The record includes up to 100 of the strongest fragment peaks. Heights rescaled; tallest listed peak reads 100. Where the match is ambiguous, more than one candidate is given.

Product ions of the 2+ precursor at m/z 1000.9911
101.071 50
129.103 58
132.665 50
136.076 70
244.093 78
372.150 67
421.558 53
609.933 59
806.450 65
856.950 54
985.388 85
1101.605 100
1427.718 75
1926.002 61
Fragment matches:
1101.605  y10
244.093  b2 +DQ
372.150  b3 +Q
129.103  y1-H2O
101.071  imm. Q
First choice: DQQMAPSAAPQAPEAFTLK
Conf.: low
Measured neutral mass: 1999.968 Da

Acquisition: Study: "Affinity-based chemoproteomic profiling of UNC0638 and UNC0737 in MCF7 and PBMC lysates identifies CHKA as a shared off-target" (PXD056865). The sample is from Homo sapiens. Conditions of this sample: strain: MCF7; material: whole cell lysate; extract: affinity pull-down on immobilised UNC0965 (biotinylated UNC0638). Peptides were produced with trypsin as the protease. Data acquired on Q Exactive. Fragments with a clear isotope pattern were recalculated as singly charged ions.